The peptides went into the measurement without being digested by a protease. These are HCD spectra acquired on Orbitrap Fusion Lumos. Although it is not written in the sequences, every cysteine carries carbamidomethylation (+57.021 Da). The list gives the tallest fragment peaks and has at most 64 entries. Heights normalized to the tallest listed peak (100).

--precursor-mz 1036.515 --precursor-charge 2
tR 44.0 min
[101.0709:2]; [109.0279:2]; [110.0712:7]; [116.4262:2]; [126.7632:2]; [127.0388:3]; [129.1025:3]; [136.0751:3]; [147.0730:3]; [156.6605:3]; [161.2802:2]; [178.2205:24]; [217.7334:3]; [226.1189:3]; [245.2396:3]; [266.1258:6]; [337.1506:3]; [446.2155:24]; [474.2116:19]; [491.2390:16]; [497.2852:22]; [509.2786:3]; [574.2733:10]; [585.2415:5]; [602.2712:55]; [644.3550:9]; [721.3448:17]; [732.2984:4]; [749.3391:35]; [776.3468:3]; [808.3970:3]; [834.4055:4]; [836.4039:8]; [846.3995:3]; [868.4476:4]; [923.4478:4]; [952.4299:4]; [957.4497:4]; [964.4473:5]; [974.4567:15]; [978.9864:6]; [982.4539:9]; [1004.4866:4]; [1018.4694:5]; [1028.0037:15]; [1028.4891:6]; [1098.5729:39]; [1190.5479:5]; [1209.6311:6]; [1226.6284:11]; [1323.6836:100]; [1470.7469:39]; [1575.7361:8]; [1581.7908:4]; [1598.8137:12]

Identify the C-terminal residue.
P (proline).

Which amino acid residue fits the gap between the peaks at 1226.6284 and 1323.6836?
A gap of 97.0552 fits proline (P), residue mass 97.0528.

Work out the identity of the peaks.
101.0709 = immonium Q; 110.0712 = immonium H; 226.1189 = int(PQ); 266.1258 = int(QH); 337.1506 = b3; 446.2155 = a4; 474.2116 = b4; 491.2390 = int(PQHQ); 497.2852 = y4; 574.2733 = a5; 585.2415 = b5-NH3; 602.2712 = b5; 644.3550 = y5; 721.3448 = a6; 749.3391 = b6; 846.3995 = b7; 868.4476 = y14²⁺; 974.4567 = b8; 978.9864 = b16²⁺; 1028.0037 = prec-NH3²⁺; 1098.5729 = y9; 1226.6284 = y10; 1323.6836 = y11; 1470.7469 = y12; 1575.7361 = b13; 1581.7908 = y13-NH3; 1598.8137 = y13

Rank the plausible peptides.
(pyro)-QPQHQFPQPTQQFPQRP - 99%

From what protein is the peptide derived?
Bifunctional inhibitor/plant lipid transfer protein/seed storage helical domain-containing protein (LOC123395787, A0A8I6WAD5, Hordeum vulgare), residues 77 to 93; the same sequence is also encoded elsewhere (other genes: 1).

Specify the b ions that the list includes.
b3, b4, b5, b6, b7, b8, b13 and b16.

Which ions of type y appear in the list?
y4, y5, y9, y10, y11, y12, y13 and y14.